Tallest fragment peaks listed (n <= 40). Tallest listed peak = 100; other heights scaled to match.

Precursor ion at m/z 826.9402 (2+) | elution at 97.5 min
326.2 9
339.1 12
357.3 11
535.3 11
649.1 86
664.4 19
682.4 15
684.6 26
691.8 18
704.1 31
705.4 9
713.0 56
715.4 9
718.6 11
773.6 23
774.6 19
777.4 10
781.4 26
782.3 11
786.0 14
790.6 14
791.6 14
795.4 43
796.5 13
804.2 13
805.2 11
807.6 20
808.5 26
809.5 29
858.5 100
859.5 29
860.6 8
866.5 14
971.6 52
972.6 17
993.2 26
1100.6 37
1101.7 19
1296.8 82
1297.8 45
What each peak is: 858.5 is y7 | 649.1 is y11^2+ | 1296.8 is y11 | 713.0 is y12^2+ | 971.6 is y8 | 1297.8 is y11 isotope | 795.4 is b7 | 1100.6 is y9 | 704.1 is y12-H2O^2+ | 859.5 is y7 isotope | 664.4 is b6-H2O | 1101.7 is y9 isotope | 972.6 is y8 isotope | 682.4 is b6 | 796.5 is b7 isotope | 339.1 is b3-H2O | 535.3 is b5-H2O | 357.3 is b3 | 777.4 is b7-H2O
Candidates:
#1 EVQPVELPNC[+71.0371]NLVK - 0.35
#2 anything else - 0.65
Measured neutral mass: 1651.866 Da

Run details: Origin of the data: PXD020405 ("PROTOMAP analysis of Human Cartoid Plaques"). Material from Homo sapiens was analysed. Recorded for this sample: material: carotid atherosclerotic plaque tissue; clinical group: carotid atherosclerosis; method: SDS-PAGE in-gel tryptic digest, label-free LC-MS/MS; fraction: gel band 1. The protein sample was treated with trypsin for digestion. Precursors were fragmented using CID. Expect fragment mass errors of up to 0.5 m/z.